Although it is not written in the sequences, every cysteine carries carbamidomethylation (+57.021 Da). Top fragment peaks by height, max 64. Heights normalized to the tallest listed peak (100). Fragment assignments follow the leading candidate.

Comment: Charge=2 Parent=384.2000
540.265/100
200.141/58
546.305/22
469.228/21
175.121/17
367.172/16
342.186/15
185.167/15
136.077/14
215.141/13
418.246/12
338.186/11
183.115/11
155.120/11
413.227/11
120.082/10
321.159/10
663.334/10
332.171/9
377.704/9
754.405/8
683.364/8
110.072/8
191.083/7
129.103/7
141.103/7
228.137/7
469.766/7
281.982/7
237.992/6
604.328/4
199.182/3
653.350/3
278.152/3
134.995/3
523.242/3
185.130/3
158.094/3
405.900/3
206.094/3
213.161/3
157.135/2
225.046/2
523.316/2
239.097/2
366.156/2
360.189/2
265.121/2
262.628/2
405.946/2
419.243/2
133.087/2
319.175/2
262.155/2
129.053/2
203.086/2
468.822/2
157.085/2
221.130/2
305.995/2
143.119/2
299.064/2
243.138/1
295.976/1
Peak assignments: 136.077 (Imm-Y) | 157.135 (internal IA-CO) | 158.094 (y1-NH3) | 175.121 (y1) | 185.130 (internal IA) | 200.141 (a2) | 203.086 (internal AM) | 228.137 (b2) | 321.159 (y2-NH3) | 338.186 (y2) | 469.228 (y3) | 523.242 (y4-NH3) | 540.265 (y4) | 653.350 (y5)
Match: NIAMYR
Est. probability: 99%
Competing matches: none
Modifications: none; Elemental formula: C33H54N10O9S; Theoretical neutral mass: 766.3796 Da; Precursor mass error: +7.6 ppm; Species: Homo sapiens; Neutral mass: 766.385 Da; Order not shown by the fragments: none

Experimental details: The sample is from Homo sapiens. Proteolysis was carried out with trypsin. Fragment ions were generated by HCD.